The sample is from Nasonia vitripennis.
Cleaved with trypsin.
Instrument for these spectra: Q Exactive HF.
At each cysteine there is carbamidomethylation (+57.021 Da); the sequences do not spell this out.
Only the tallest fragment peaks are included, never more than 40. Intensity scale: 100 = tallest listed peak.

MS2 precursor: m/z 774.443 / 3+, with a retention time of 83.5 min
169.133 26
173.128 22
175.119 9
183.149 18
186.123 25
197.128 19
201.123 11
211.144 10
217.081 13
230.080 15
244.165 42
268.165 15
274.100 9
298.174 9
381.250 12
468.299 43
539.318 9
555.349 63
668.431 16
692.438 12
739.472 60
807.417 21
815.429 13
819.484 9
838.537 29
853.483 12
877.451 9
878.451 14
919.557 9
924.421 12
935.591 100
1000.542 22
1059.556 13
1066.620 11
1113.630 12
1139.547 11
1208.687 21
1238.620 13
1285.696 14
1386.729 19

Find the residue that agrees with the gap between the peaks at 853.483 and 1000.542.
Between the peaks lies a gap of 147.059, matching phenylalanine (F), for which the residue mass is 147.068.

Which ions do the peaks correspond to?
169.13 -> int PV-CO, 173.13 -> int IS-CO, 183.15 -> int PI-CO, 186.12 -> b2, 197.13 -> int PV, 201.12 -> int IS, 211.14 -> int PI, 217.08 -> int DT, 244.17 -> y2, 268.17 -> int PVA, 298.17 -> int PIS, 381.25 -> int PVAL, 468.30 -> y9++, 539.32 -> int PISLQ, 555.35 -> y5, 668.43 -> y6, 739.47 -> y7, 838.54 -> y8, 853.48 -> b8, 935.59 -> y9, 1000.54 -> b9, 1113.63 -> b10, 1208.69 -> y12, 1386.73 -> b13

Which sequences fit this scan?
GKPISLQEFLGDTPVALPTLPK - very high

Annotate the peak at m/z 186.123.
That's b2 at m/z 186.123, in other words the first 2 residues (GK), charge 1+.

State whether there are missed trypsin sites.
Count: 0.

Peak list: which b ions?
b2, b8, b9, b10 and b13.